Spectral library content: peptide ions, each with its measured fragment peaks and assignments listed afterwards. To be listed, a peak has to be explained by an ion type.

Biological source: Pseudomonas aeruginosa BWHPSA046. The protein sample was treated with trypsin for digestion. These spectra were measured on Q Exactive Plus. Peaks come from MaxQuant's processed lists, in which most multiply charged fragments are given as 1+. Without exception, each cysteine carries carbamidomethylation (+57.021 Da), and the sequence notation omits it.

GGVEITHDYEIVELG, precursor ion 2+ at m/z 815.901
(136.076,14.22) [Imm-Y]
(185.165,4.71) [int(IV-CO)]
(189.123,14.43) [y(2)]
(197.129,11.49) [int(IT-H2O)]
(201.123,5.29) [int(VE-CO)]
(213.160,4.36) [int(IV)]
(215.138,7.97) [int(IT)]
(225.123,8.85) [int(EI-H2O)]
(229.118,12.88) [int(VE)]
(243.135,4.29) [int(EI)]
(300.156,5.17) [y(3)-H2O]
(318.167,2.80) [y(3)]
(342.203,6.09) [int(VEI)]
(343.161,3.38) [b(4)]
(694.353,5.52) [b(7)]
(809.381,9.83) [b(8)]
(972.438,9.11) [b(9)]
(1073.491,2.47) [a(10)]
(1074.511,2.79) [y(9)]
(1101.483,100.00) [b(10)]
(1196.558,5.73) [b(11)-H2O]
(1214.566,90.23) [b(11)]
(1313.633,23.19) [b(12)]
(1442.673,26.86) [b(13)]
Estimated confidence: almost certain, 99%

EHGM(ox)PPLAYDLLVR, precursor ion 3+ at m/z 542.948
(136.076,100.00) [Imm-Y]
(175.119,65.32) [y(1)]
(324.130,14.06) [b(3)]
(333.139,41.89) [b(6)++]
(387.270,16.34) [y(3)]
(453.157,29.07) [b(4)-H2O]
(471.168,41.52) [b(4)]
(500.356,45.72) [y(4)]
(568.218,47.72) [b(5)]
(615.381,62.39) [y(5)]
(778.450,80.56) [y(6)]
Estimated confidence: almost certain, 99%

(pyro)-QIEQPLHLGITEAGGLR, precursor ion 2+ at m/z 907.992
(175.119,7.71) [y(1)]
(197.129,2.29) [a(2)]
(240.099,3.14) [int(EAG-H2O)]
(258.109,2.97) [int(EAG)]
(315.130,1.87) [int(EAGG)]
(354.166,3.99) [b(3)]
(371.193,1.86) [int(IEQ)]
(473.287,2.96) [y(5)]
(482.225,3.00) [b(4)]
(692.362,1.75) [b(6)]
(703.370,2.37) [y(7)]
(722.895,3.98) [y(14)-NH3++]
(801.426,2.36) [a(7)]
(829.421,8.22) [b(7)]
(873.478,20.85) [y(9)]
(942.504,3.87) [b(8)]
(986.564,13.78) [y(10)]
(1123.623,18.44) [y(11)]
(1333.765,9.77) [y(13)]
(1814.976,100.00) [p]
Estimated confidence: almost certain, 99%